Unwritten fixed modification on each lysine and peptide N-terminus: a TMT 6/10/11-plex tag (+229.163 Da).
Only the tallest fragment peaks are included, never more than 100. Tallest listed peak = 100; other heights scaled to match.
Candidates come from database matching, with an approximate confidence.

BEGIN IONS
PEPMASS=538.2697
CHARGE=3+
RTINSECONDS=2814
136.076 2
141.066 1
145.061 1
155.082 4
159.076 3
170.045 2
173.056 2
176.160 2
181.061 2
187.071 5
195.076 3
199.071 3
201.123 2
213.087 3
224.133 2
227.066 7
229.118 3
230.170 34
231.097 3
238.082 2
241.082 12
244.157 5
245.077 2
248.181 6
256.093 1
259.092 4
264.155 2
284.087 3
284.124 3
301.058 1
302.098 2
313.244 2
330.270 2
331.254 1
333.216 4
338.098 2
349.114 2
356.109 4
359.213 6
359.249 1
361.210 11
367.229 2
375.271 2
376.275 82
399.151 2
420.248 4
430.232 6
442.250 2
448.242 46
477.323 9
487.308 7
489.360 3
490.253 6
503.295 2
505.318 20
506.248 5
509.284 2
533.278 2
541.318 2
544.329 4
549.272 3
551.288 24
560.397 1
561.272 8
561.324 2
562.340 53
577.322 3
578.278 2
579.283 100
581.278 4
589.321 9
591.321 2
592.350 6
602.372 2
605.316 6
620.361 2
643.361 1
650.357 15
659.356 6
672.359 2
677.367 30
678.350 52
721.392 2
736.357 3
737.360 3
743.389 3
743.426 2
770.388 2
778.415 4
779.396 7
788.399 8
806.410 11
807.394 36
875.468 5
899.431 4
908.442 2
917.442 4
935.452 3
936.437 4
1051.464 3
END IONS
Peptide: MSMVEEDGEK
ID confidence: 99%
Close rivals: -
Mods: only the fixed ones
Formula: C61[13C]8H115N13[15N]2O24S2
Precursor error: -1.1 ppm
Explained intensity: 79%
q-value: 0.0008
Source protein: Glycogen phosphorylase (Glyp, Q9XTL9)
Protein positions: 429-438
Protein's organism: Drosophila melanogaster
Fragment annotation:
mz,ion
145.061,internal-DG-CO
159.076,internal-GE-CO
173.056,internal-DG
187.071,internal-GE
201.123,internal-VE-CO
227.066,internal-ED-H2O
229.118,internal-VE
230.170,intact tag
231.097,internal-EE-CO
241.082,internal-EE-H2O
244.157,y2-H2O++
245.077,internal-ED
259.092,internal-EE
284.087,internal-EDG-H2O
302.098,internal-EDG
333.216,a1
359.249,y1-NH3
361.210,b1
376.275,y1
420.248,a2
430.232,b2-H2O
448.242,b2
487.308,y2-H2O
505.318,y2
544.329,y3-H2O
551.288,a3
561.272,b3-H2O
562.340,y3
579.283,b3
650.357,a4
659.356,y4-H2O
677.367,y4
678.350,b4
779.396,a5
788.399,y5-H2O
806.410,y5
807.394,b5
908.442,a6
917.442,y6-H2O
935.452,y6
936.437,b6
1051.464,b7
Probable second peptide in the scan: EM[Oxidation]VMPGEDTK (3+, m/z 537.61): y2 477.323, b2 506.248, y3 592.350, b3 605.316, y4 721.392, b4 736.357, y5 778.415, y6 875.468

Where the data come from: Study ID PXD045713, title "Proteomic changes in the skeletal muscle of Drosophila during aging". Organism of origin: Drosophila melanogaster. The sample: run type: fraction series; strain: w1118; material: thorax (skeletal muscle), male; mixed conditions: age 1 week and 8 weeks; fraction: 7. The proteins had been digested by trypsin. The measurements used Orbitrap Fusion as the mass spectrometer and HCD for fragmentation.